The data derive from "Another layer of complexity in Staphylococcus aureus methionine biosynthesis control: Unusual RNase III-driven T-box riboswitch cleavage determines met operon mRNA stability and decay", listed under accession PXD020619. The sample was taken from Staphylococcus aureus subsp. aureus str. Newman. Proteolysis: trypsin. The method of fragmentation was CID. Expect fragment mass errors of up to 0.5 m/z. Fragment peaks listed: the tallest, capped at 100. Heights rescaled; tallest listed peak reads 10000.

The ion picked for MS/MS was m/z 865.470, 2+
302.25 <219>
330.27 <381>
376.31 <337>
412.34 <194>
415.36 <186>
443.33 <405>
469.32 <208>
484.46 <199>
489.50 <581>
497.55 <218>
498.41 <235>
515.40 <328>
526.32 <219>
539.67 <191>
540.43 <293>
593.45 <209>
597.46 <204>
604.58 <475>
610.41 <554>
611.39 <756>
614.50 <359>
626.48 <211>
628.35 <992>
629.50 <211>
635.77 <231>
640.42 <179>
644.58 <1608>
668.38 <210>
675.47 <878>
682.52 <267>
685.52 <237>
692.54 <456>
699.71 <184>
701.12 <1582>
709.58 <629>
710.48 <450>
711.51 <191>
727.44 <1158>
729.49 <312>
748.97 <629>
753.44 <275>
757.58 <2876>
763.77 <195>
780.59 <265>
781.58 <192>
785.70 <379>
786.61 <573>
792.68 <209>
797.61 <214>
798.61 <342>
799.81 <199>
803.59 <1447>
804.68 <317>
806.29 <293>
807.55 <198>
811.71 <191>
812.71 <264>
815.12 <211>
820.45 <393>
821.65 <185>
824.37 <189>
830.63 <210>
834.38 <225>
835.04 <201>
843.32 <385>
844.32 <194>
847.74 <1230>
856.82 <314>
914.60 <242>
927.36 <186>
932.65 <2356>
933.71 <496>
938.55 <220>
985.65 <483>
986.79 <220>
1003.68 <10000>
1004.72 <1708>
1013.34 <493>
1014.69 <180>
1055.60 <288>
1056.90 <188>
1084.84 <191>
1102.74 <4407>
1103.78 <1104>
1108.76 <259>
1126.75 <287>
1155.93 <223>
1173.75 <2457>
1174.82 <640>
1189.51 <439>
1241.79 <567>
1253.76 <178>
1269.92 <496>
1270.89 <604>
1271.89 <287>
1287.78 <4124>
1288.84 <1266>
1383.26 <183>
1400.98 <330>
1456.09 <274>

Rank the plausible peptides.
TDLINAVAEQADLTKK
Match probability: 99%

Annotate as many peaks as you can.
ion	m/z
y3	376.31
y4	489.50
y5	604.58
y6	675.47
y7	803.59
y8	932.65
y9	1003.68
y10	1102.74
y11	1173.75
y12	1287.78
y12^2+	644.58
y13	1400.98
y13^2+	701.12
y14^2+	757.58
y15^2+	815.12
b3	330.27
b4	443.33
b6	628.35
b7	727.44
b8	798.61
b10	1055.60
b11	1126.75
b12	1241.79
y7-NH3	786.61
y8-H2O	914.60
y9-H2O	985.65
b5-NH3	540.43
b6-H2O	610.41
b6-NH3	611.39
b7-H2O	709.58
b8-H2O	780.59
b11-H2O	1108.76
a3	302.25
b6 M+1	629.50
b8 M+1	799.81
y7 M+1	804.68
y8 M+1	933.71
y9-H2O M+1	986.79
y9 M+1	1004.72
y10 M+1	1103.78
y11 M+1	1174.82
y12 M+1	1288.84